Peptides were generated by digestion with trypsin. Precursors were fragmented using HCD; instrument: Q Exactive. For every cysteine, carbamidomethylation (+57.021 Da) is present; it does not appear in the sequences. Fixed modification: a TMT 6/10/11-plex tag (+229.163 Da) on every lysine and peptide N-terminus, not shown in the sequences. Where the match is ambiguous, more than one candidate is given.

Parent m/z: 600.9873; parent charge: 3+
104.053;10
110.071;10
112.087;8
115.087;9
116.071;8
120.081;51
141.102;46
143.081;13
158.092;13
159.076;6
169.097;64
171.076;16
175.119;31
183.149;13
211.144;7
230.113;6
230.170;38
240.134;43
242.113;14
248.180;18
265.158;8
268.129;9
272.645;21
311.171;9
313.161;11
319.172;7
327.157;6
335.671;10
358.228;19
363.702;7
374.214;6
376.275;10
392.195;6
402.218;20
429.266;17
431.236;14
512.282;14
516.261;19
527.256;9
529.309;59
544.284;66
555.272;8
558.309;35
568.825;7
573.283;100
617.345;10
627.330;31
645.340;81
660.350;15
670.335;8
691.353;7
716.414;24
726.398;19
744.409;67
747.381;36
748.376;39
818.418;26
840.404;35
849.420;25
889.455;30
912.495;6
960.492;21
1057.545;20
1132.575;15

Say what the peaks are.
175.12 = y1; 319.17 = y3; 529.31 = y5; 265.16 = y5++; 660.35 = y6; 747.38 = y7; 818.42 = y8; 889.46 = y9; 960.49 = y10; 1057.55 = y11; 358.23 = b1; 429.27 = b2; 558.31 = b3; 645.34 = b4; 744.41 = b5; 912.50 = b7; 158.09 = y1-NH3; 512.28 = y5-NH3; 627.33 = b4-H2O; 726.40 = b5-H2O; 617.35 = a4; 716.41 = a5; 230.11 = int(AAS); 240.13 = int(PAA); 311.17 = int(PAAA); 104.05 = Imm-M; 112.09 = Imm-R-NH3; 230.17 = intact tag

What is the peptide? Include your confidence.
1. QAESVPAAASMPLGSR (99%)

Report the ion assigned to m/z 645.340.
That's b4 at m/z 645.340, in other words the first 4 residues (QAES), charge 1+.

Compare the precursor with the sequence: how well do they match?
Calculation gives m/z 600.9874, hence an error of -0.1 ppm.